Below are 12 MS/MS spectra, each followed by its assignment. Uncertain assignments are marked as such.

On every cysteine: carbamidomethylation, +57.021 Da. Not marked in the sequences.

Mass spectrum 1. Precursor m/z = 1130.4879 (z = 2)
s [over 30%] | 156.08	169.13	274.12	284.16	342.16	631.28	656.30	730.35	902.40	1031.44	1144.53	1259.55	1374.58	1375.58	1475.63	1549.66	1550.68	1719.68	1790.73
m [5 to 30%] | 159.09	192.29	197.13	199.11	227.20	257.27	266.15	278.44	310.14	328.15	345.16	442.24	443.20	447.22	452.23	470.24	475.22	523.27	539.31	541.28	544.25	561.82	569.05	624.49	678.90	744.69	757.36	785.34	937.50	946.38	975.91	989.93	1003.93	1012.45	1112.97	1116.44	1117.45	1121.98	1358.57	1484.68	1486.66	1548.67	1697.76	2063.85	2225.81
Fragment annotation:
156.08	y1 +H
342.16	y2 +W
443.20	y3 +T
544.25	y4 +T
631.28	y5 +S
730.35	y6 +V
902.40	y8 +GD
1031.44	y9 +E
1144.53	y10 +L
1259.55	y11 +D
1374.58	y12 +D
1475.63	y13 +T
1719.68	y15 +DE
1790.73	y16 +A
2063.85	y18 +SW
197.13	b2 +PV
284.16	b3 +S
470.24	b4 +W
541.28	b5 +A
656.30	b6 +D
785.34	b7 +E
1116.44	b10 +TDD
1358.57	b12 +LE
266.15	b3-H2O
452.23	b4-H2O
523.27	b5-H2O
169.13	a2
442.24	a4
1121.98	precursor-NH3(2+)
274.12	int(SW)
345.16	int(SWA)
159.09	imm W
1117.45	b10 M+1
1375.58	y12 M+1
Leading candidate: PVSWADETDDLEGDVSTTWH
Probability: 99%
Lower-ranked matches: nothing close
Mods: none | Theoretical neutral mass: 2258.9604 Da | Share of listed intensity explained: 74% | Cleavages seen: 17 of 19 | Source protein: Eukaryotic translation initiation factor 4B (EIF4B, P23588) | Organism: Homo sapiens

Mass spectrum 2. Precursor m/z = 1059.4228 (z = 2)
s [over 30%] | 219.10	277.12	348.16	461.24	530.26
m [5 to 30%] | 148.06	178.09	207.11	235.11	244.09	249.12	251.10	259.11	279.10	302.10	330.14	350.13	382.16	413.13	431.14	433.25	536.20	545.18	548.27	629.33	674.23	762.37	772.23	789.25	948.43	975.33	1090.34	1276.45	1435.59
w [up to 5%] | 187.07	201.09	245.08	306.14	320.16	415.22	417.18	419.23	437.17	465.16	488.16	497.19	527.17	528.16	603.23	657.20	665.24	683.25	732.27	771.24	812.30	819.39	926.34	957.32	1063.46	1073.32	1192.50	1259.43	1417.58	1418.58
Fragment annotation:
148.06	y1 +E
219.10	y2 +A
382.16	y3 +Y
497.19	y4 +D
683.25	y6 +GE
812.30	y7 +E
926.34	y8 +N
277.12	b2 +(ac)-YA
348.16	b3 +A
461.24	b4 +L
548.27	b5 +S
762.37	b7 +VD
819.39	b8 +G
948.43	b9 +E
1063.46	b10 +D
1192.50	b11 +E
1435.59	b13 +NE
201.09	y2-H2O
665.24	y6-H2O
259.11	b2-H2O
330.14	b3-H2O
530.26	b5-H2O
629.33	b6-H2O
1417.58	b13-H2O
178.09	a1
249.12	a2
320.16	a3
433.25	a4
187.07	int(GE)
207.11	int(YA-CO)
235.11	int(YA)
244.09	int(EN)
245.08	int(ED)
251.10	int(DY-CO)
279.10	int(DY)
302.10	int(DGE)
350.13	int(DYA)
415.22	int(LSVD)
431.14	int(GEDE)
465.16	int(GEDY)
488.16	int(EDEN)
1418.58	b13-H2O M+1
Leading candidate: (ac)-YAALSVDGEDENEGEDYAE
Probability: 99%
Lower-ranked matches: nothing close
Mods: acetylation on the N-terminus | Theoretical neutral mass: 2116.8233 Da | Share of listed intensity explained: 81% | Cleavages seen: 15 of 18 | Source protein: Eukaryotic translation initiation factor 4B (EIF4B, P23588) | Organism: Homo sapiens

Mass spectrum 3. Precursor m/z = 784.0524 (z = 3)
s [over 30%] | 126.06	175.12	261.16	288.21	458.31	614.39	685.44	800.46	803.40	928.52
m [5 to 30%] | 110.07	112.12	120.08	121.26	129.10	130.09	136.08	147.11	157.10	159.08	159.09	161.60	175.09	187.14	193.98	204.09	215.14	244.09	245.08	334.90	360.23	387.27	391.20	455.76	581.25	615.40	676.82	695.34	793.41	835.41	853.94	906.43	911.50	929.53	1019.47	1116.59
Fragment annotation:
175.12	y1 +R
288.21	y2 +L
387.27	y3 +V
458.31	y4 +A
614.39	y6 +GV
685.44	y7 +A
800.46	y8 +D
928.52	y9 +Q
1116.59	y11 +GM
261.16	b2 +IF
360.23	b3 +V
1019.47	b9
911.50	y9-NH3
455.76	y9-H2O(2+)
129.10	int(GV-CO)
157.10	int(GV)
244.09	int(QD)
245.08	int(ED)
120.08	imm F
Leading candidate: IFVVNDSEDVDGMQDAGVAVLR picked at isotope +1
Probability: 90%
Lower-ranked matches: nothing close
Mods: none | Theoretical neutral mass: 2348.1318 Da | Share of listed intensity explained: 60% | Cleavages seen: 12 of 21 | Source protein: UDP-glucose:glycoprotein glucosyltransferase 1 (UGGT1, Q9NYU2) | Organism: Homo sapiens

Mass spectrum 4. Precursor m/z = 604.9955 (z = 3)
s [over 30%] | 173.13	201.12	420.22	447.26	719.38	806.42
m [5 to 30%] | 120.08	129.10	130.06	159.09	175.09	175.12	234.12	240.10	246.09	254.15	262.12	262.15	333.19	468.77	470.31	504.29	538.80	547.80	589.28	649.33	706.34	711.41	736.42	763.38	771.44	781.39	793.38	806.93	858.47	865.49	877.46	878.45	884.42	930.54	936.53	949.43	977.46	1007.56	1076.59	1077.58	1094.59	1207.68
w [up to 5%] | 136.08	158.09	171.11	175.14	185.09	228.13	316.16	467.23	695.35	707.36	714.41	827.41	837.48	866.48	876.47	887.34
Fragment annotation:
175.12	y1 +R
262.15	y2 +S
333.19	y3 +A
420.22	y4 +S
719.38	y6 +LW
806.42	y7 +S
877.46	y8 +A
806.93	y16(2+)
201.12	b2 +SI
470.31	b4 +LR
711.41	b7 +PSG
865.49	b9 +PG
936.53	b10 +A
468.77	b10(2+)
1007.56	b11 +A
504.29	b11(2+)
1094.59	b12 +S
547.80	b12(2+)
1207.68	b13 +L
158.09	y1-NH3
316.16	y3-NH3
1076.59	b12-H2O
1077.58	b12-NH3
538.80	b12-H2O(2+)
173.13	a2
185.09	int(PS)
467.23	int(PSGPGA)
159.09	imm W
Leading candidate: SILRPSGPGAASLWSASR
Probability: 99%
Lower-ranked matches: nothing close
Mods: none | Theoretical neutral mass: 1811.9642 Da | Share of listed intensity explained: 64% | Cleavages seen: 12 of 17 | Source protein: Large ribosomal subunit protein bL21m (MRPL21, Q7Z2W9) | Organism: Homo sapiens

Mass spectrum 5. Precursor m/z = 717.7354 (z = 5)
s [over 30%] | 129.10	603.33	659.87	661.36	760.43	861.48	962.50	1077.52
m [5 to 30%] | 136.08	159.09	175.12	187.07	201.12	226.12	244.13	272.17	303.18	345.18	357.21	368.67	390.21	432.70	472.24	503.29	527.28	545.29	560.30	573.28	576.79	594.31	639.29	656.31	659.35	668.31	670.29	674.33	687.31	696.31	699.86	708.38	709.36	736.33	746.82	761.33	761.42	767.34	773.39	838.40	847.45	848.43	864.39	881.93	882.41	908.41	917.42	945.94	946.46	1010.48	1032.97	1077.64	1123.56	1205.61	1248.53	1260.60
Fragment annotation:
175.12	y1 +R
272.17	y2 +P
560.30	y4 +CK
659.35	y5 +V
760.43	y6 +T
847.45	y7 +S
838.40	y14(2+)
881.93	y15(2+) +S
736.33	b7
368.67	b7(2+)
864.39	b8 +Q
432.70	b8(2+)
696.31	b14(2+)
687.31	b14-H2O(2+)
136.08	imm Y
Leading candidate: PPPSYGHQPQTGSGESSGASGDKDHLYSTVCKPR
Probability: 90%
Lower-ranked matches: nothing close
Mods: only the fixed ones | Theoretical neutral mass: 3583.6386 Da | Share of listed intensity explained: 17% | Cleavages seen: 11 of 33 | Source protein: Transforming growth factor beta-1-induced transcript 1 protein (TGFB1I1, O43294) | Organism: Homo sapiens
Likely interfering peptide: DIKDTTVGTLSQR, 2+, precursor 717.38. Ions: y2 303.18, b3 357.21, y3 390.21, b4 472.24, y4 503.29, y6 661.36, y8 861.48

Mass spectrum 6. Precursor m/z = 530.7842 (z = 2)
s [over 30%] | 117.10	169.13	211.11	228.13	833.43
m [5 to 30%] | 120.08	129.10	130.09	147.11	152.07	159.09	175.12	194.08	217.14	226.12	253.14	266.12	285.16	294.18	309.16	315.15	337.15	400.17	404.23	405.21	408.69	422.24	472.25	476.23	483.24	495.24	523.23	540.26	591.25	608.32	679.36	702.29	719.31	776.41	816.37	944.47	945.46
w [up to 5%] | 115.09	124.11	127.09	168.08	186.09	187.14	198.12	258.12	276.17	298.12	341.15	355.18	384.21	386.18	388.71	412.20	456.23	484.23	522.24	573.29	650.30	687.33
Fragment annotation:
147.11	y1 +K
294.18	y2 +F
422.24	y3 +Q
608.32	y4 +W
679.36	y5 +A
776.41	y6 +P
388.71	y6(2+)
833.43	y7 +G
228.13	b2 +VQ
285.16	b3 +G
129.10	y1-H2O
130.09	y1-NH3
276.17	y2-H2O
404.23	y3-H2O
405.21	y3-NH3
944.47	y8-NH3
211.11	b2-NH3
186.09	int(QG)
226.12	int(GPA)
258.12	int(AW)
315.15	int(WQ)
355.18	int(PAW)
386.18	int(AWQ)
412.20	int(GPAW)
483.24	int(PAWQ)
120.08	imm F
159.09	imm W
Leading candidate: VQGPAWQFK
Probability: 99%
Lower-ranked matches: nothing close
Mods: none | Theoretical neutral mass: 1059.5502 Da | Share of listed intensity explained: 51% | Cleavages seen: 7 of 8 | Source protein: Parafibromin (CDC73, Q6P1J9) | Organism: Homo sapiens

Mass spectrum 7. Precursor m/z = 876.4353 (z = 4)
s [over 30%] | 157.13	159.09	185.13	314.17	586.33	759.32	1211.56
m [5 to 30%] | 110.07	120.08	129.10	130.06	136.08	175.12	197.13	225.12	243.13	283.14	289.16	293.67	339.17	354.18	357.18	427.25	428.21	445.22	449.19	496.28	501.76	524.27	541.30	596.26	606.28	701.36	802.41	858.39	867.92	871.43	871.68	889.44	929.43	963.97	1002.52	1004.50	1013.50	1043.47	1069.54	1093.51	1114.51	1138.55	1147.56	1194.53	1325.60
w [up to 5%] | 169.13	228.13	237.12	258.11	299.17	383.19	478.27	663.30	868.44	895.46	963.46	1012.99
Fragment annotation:
175.12	y1 +R
289.16	y2 +N
449.19	y3 +C
596.26	y4 +F
759.32	y5 +Y
858.39	y6 +V
929.43	y7 +A
1043.47	y8 +N
1114.51	y9 +A
1211.56	y10 +P
606.28	y10(2+)
1325.60	y11 +N
663.30	y11(2+)
1194.53	y10-NH3
867.92	b15-NH3(2+)
283.14	int(NPA)
314.17	int(AIE)
339.17	int(ELN-H2O)
354.18	int(PANA)
357.18	int(ELN)
427.25	int(AIEL)
110.07	imm H
120.08	imm F
136.08	imm Y
Leading candidate: MKVENFEAAVHFYGKAIELNPANAVYFCNR
Probability: 90%
Lower-ranked matches: nothing close
Mods: only the fixed ones | Theoretical neutral mass: 3501.6962 Da | Share of listed intensity explained: 50% | Cleavages seen: 11 of 29 | Source protein: Small glutamine-rich tetratricopeptide repeat-containing protein alpha (SGTA, O43765) | Organism: Homo sapiens

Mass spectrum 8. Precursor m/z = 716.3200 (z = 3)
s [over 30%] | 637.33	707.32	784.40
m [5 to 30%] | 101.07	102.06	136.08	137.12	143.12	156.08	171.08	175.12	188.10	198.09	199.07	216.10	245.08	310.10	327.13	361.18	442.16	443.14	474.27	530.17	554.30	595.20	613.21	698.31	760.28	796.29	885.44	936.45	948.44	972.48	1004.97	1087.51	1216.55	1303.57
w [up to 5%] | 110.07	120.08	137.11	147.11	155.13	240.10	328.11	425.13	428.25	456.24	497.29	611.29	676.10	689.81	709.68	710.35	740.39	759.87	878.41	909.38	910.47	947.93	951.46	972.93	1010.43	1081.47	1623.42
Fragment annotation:
175.12	y1 +R
361.18	y3 +GE
474.27	y4 +L
637.33	y5 +Y
784.40	y6 +F
885.44	y7 +T
972.48	y8 +S
1087.51	y9 +D
1216.55	y10 +E
1303.57	y11 +S
698.31	b5-NH3
101.07	imm Q
102.06	imm E
120.08	imm F
136.08	imm Y
Leading candidate: NQCRRQ(deam)SEDSTFYLGER
Probability: 35%
Lower-ranked matches: N(deam)QCRRQSEDSTFYLGER (prob. 30%); NQCRRQSEDSTFYLGER picked at isotope +1 (prob. 15%); NQ(deam)CRRQSEDSTFYLGER (prob. 10%)
Source protein: Ceruloplasmin (CP, P00450) | Organism: Homo sapiens

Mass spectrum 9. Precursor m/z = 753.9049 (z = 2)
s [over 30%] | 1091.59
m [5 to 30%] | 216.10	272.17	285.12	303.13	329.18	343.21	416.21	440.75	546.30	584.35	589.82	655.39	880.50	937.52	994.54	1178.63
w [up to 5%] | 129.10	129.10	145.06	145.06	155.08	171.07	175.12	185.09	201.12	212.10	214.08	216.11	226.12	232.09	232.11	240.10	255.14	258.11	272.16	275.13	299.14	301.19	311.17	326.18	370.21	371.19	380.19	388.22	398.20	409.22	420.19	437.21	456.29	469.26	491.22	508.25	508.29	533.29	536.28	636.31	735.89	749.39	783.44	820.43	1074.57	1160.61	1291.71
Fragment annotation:
175.12	y1 +R
272.17	y2 +P
343.21	y3 +A
456.29	y4 +I
584.35	y5 +Q
655.39	y6 +A
783.44	y7 +Q
880.50	y8 +P
440.75	y8(2+)
937.52	y9 +G
469.26	y9(2+)
994.54	y10 +G
1091.59	y11 +P
546.30	y11(2+)
1178.63	y12 +S
589.82	y12(2+)
1291.71	y13 +L
145.06	b2 +SG
216.10	b3 +A
329.18	b4 +L
416.21	b5 +S
255.14	y2-NH3
326.18	y3-NH3
1074.57	y11-NH3
1160.61	y12-H2O
311.17	b4-H2O
398.20	b5-H2O
301.19	a4
388.22	a5
201.12	int(LS)
212.10	int(PGG)
226.12	int(PQ)
272.16	int(ALS)
299.14	int(SPGG)
437.21	int(PGGPQ)
508.25	int(PGGPQA)
Leading candidate: SGALSPGGPQAQIAPR
Probability: 99%
Lower-ranked matches: nothing close
Mods: none | Theoretical neutral mass: 1505.7950 Da | Share of listed intensity explained: 83% | Cleavages seen: 14 of 15 | Source protein: EMILIN-1 (EMILIN1, Q9Y6C2) | Organism: Homo sapiens

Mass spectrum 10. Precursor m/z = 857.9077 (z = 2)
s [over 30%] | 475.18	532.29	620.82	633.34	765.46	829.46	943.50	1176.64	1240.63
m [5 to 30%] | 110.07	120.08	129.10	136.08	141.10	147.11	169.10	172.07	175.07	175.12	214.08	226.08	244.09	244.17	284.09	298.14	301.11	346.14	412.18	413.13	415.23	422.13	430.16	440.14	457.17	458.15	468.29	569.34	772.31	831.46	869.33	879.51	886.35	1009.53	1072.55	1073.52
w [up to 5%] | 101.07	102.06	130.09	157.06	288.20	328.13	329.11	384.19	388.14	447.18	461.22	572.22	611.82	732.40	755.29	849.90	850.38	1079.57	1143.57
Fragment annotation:
175.12	y1 +R
288.20	y2 +L
532.29	y4 +PM(ox)
633.34	y5 +T
732.40	y6 +V
829.46	y7 +P
943.50	y8 +N
1072.55	y9 +E
1240.63	y11 +PA
620.82	y11(2+)
175.07	b2 +SS
346.14	b4 +GN
475.18	b5 +E
772.31	b8 +PAE
886.35	b9 +N
468.29	y4-CH4SO
569.34	y5-CH4SO
765.46	y7-CH4SO
879.51	y8-CH4SO
1176.64	y11-CH4SO
611.82	y11-H2O(2+)
157.06	b2-H2O
214.08	b3-H2O
328.13	b4-H2O
329.11	b4-NH3
457.17	b5-H2O
458.15	b5-NH3
755.29	b8-NH3
869.33	b9-NH3
447.18	a5
141.10	int(PA-CO)
169.10	int(PA)
172.07	int(GN)
226.08	int(NE-H2O)
244.09	int(NE)
298.14	int(EPA)
301.11	int(GNE)
388.14	int(SGNE)
412.18	int(NEPA)
102.06	imm E
Leading candidate: SSGNEPAENPVTPM(ox)LR
Probability: 99%
Lower-ranked matches: nothing close
Mods: oxidation on M14 | Theoretical neutral mass: 1713.7992 Da | Share of listed intensity explained: 82% | Cleavages seen: 11 of 15 | Source protein: Protein arginine methyltransferase NDUFAF7, mitochondrial (NDUFAF7, Q7L592) | Organism: Homo sapiens

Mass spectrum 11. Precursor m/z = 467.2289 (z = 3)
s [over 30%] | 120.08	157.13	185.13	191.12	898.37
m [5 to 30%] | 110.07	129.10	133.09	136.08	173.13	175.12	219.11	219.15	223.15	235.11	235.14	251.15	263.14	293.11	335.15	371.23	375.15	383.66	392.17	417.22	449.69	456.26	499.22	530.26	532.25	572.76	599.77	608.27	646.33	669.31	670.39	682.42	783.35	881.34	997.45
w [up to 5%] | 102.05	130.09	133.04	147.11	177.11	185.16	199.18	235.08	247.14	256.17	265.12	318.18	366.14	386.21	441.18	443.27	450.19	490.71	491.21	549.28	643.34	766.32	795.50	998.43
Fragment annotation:
175.12	y1 +R
417.22	y3 +NQ
532.25	y4 +D
669.31	y5 +H
335.15	y5(2+)
783.35	y6 +N
392.17	y6(2+)
898.37	y7 +D
449.69	y7(2+)
997.45	y8 +V
499.22	y8(2+)
572.76	y9(2+) +F
256.17	b2 +(carb)-LV
766.32	y6-NH3
383.66	y6-NH3(2+)
881.34	y7-NH3
441.18	y7-NH3(2+)
490.71	y8-NH3(2+)
129.10	a1
219.15	int(VF-CO)
247.14	int(VF)
110.07	imm H
120.08	imm F
Leading candidate: (carb)-LVFVDNHDNQR
Probability: 99%
Lower-ranked matches: nothing close
Mods: carbamylation on the N-terminus | Theoretical neutral mass: 1398.6640 Da | Share of listed intensity explained: 45% | Cleavages seen: 8 of 10

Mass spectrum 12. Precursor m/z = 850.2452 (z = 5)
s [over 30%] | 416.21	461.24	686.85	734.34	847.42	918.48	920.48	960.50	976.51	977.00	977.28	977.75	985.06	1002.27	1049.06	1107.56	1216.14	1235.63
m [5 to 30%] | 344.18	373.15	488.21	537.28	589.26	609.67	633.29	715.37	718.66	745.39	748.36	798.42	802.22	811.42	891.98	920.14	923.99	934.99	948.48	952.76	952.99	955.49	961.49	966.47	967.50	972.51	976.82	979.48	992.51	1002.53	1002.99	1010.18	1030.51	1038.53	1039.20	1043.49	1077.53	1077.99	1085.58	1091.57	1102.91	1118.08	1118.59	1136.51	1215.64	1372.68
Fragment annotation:
461.24	y4
633.29	y6 +GD
734.34	y7 +T
847.42	y8 +L
960.50	y9 +L
1107.56	y10 +F
1235.63	y11 +Q
1372.68	y12 +H
686.85	y12(2+)
934.99	y17(2+)
992.51	y18(2+) +D
1049.06	y19(2+) +L
1215.64	y22(2+) +PVH
920.14	y25(3+) +AQE
1010.18	y28(3+) +NGV
344.18	b3 +LET
745.39	b13(2+)
798.42	y14-H2O(2+)
488.21	int(PDFQ)
748.36	int(PDFQLF)
920.48	y25(3+) M+1
Leading candidate: LETPDFQLFKNGVAQEPVHLDSPAIKHQFLLTGDTQGR
Probability: 90%
Lower-ranked matches: nothing close
Mods: none | Theoretical neutral mass: 4246.1811 Da | Share of listed intensity explained: 40% | Cleavages seen: 15 of 37 | Source protein: Alpha-1B-glycoprotein (A1BG, P04217) | Organism: Homo sapiens

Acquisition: Biological source: Homo sapiens. Dissociation method: HCD.